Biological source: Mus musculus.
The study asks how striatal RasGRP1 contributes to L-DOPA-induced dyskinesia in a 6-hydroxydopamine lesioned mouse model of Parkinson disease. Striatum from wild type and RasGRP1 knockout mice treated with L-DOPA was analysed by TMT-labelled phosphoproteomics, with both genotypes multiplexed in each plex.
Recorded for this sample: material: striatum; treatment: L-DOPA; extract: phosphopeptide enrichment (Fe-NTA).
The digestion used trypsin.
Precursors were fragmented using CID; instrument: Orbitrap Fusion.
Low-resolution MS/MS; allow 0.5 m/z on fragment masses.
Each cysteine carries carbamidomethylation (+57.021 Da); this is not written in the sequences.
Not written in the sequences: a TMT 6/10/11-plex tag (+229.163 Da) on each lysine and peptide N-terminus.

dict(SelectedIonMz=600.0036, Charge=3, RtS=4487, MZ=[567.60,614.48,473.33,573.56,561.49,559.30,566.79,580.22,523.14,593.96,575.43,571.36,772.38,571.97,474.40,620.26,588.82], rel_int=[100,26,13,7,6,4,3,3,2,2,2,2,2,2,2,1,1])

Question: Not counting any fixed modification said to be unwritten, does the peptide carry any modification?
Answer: Yes. What should be reported: phosphorylation on S7.

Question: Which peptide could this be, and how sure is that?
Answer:
#1 DVDKELS[Phospho]PK, probability 99%

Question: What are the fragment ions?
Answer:
473.33  y2
474.40  y2 iso1
559.30  b3
567.60  precursor-H3PO4+++
614.48  b7-H3PO4++

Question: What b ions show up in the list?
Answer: b3.

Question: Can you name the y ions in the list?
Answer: y2.

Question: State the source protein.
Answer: Clavesin-2 (Clvs2, Q8BG92), residues 287 to 295.

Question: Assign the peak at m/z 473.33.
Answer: The ion at m/z 473.33 is y2, corresponding to the last 2 residues (PK), charge 1+.